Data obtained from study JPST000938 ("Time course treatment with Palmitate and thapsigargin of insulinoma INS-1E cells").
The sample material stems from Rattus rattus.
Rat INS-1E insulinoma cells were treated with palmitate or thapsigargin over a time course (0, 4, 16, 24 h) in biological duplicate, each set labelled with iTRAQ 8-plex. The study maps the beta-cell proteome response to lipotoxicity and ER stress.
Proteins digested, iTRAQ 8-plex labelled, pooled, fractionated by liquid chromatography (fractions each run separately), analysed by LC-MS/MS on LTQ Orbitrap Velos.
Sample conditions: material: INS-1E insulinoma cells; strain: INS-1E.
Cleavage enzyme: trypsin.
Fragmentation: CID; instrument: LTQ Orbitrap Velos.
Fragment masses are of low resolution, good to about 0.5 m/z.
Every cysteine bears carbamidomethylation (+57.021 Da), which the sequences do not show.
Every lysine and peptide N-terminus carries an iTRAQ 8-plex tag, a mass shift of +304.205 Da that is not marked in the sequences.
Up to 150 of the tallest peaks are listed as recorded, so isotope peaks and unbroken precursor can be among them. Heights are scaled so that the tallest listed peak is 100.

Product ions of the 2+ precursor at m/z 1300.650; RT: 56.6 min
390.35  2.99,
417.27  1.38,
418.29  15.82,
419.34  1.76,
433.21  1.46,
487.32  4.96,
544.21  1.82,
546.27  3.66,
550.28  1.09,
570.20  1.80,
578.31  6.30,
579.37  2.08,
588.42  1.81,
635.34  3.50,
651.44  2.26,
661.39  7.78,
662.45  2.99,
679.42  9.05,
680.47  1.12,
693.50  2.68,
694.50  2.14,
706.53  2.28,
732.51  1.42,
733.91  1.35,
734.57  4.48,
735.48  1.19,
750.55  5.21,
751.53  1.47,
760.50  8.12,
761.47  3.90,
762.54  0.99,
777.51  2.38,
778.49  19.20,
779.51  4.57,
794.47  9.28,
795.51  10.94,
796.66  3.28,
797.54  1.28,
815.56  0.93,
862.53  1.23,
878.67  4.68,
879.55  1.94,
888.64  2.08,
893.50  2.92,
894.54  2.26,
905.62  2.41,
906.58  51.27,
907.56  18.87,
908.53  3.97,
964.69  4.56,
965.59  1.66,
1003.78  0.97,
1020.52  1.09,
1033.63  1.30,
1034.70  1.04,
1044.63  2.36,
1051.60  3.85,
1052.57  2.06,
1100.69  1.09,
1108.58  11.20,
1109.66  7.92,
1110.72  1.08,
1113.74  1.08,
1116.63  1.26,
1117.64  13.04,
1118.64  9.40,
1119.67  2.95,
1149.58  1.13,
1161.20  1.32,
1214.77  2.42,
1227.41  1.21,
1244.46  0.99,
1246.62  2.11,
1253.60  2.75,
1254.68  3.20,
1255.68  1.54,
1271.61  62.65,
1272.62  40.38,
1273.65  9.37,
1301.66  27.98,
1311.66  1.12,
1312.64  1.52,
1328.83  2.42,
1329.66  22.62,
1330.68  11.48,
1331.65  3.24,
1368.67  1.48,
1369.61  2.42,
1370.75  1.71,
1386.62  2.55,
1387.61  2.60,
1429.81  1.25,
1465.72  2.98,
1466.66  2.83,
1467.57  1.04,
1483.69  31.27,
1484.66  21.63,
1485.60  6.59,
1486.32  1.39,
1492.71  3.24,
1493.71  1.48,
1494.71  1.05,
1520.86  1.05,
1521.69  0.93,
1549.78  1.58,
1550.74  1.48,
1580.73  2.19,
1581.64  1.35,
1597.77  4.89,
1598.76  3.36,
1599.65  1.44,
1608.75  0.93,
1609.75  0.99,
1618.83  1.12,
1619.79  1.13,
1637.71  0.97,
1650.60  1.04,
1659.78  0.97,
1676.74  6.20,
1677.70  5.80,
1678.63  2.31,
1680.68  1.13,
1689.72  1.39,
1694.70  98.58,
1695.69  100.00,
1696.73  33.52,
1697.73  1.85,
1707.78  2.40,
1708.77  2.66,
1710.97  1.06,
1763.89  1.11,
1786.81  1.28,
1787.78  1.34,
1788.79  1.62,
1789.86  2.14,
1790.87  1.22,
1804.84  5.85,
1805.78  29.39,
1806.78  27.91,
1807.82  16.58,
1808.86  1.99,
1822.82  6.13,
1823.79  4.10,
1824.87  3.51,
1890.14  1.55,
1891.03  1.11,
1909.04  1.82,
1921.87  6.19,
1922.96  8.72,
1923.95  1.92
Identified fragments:
ion	m/z
y4	546.27
y5	693.50
y6	794.47
y7	893.50
y9	1051.60
y10	1108.58
y11	1271.61
y12	1386.62
y13	1483.69
y14	1597.77
y15	1694.70
y16	1822.82
y17	1921.87
b1	418.29
b2	578.31
b3	679.42
b4	778.49
b5	906.58
b7	1117.64
b8	1214.77
b9	1329.66
b10	1492.71
b13	1707.78
y11-H2O	1253.60
y11-NH3	1254.68
y12-NH3	1369.61
y13-H2O	1465.72
y14-NH3	1580.73
y15-H2O	1676.74
y16-H2O	1804.84
y16-NH3	1805.78
b3-H2O	661.39
b4-H2O	760.50
b14-NH3	1789.86
a1	390.35
a3	651.44
a4	750.55
b1 isotope	419.34
b2 isotope	579.37
b3-H2O isotope	662.45
b3 isotope	680.47
b4 isotope	779.51
b5 isotope	907.56
y9 isotope	1052.57
y10 isotope	1109.66
b7 isotope	1118.64
y11-NH3 isotope	1255.68
y11 isotope	1272.62
b9 isotope	1330.68
y12-NH3 isotope	1370.75
y12 isotope	1387.61
y13 isotope	1484.66
b10 isotope	1493.71
y14-NH3 isotope	1581.64
y14 isotope	1598.76
y15 isotope	1695.69
b13 isotope	1708.77
b14-NH3 isotope	1790.87
y16-NH3 isotope	1806.78
y16 isotope	1823.79
y17 isotope	1922.96
Possible identities:
* ICTVQPNPDYGSAVTFLEER, 99%
Modified residues: only the fixed ones; Elemental formula: C107[13C]7H178N29[15N]O37S; Monoisotopic mass: 2599.2895 Da; Bond coverage: 15 of 19; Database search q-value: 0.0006; Order not shown by the fragments: S12-A13, L17-R20